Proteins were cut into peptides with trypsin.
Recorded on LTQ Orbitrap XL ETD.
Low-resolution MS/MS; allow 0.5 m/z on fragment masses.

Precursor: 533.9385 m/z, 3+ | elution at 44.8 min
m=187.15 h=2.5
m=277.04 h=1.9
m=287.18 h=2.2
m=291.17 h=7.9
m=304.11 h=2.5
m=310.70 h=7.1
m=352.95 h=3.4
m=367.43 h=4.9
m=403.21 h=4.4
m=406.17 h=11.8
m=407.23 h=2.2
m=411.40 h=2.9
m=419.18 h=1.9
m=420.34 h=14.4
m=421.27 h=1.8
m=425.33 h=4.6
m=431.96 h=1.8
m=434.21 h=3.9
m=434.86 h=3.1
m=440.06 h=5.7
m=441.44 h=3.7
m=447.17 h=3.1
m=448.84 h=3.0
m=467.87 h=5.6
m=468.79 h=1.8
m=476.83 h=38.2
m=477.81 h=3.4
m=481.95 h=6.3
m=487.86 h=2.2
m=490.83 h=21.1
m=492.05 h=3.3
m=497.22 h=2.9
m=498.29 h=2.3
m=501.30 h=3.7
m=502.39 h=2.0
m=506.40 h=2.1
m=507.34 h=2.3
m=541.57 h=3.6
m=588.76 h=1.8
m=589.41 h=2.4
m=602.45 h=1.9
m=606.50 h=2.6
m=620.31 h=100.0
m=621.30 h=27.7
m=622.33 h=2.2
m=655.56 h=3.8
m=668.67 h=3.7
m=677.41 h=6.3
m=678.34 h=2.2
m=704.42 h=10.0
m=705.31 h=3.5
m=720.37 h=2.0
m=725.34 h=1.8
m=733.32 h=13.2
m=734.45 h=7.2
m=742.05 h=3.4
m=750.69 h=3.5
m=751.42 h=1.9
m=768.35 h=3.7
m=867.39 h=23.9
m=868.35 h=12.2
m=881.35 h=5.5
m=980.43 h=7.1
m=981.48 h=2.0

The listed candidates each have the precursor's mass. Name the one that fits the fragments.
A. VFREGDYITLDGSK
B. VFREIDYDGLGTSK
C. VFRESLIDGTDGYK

A, that is, VFREGDYITLDGSK.

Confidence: 99%
Fragment matches:
ion	m/z
y3	291.17
y6 2+	310.70
b3	403.21
y4	406.17
y4 M+1	407.23
b7 2+	434.21
y8 2+	448.84
b8 2+	490.83
y9 2+	506.40
y6	620.31
y6 M+1	621.30
y12 2+	677.41
b6	704.42
b6 M+1	705.31
y7	733.32
y7 M+1	734.45
b7	867.39
b7 M+1	868.35
b8	980.43
b8 M+1	981.48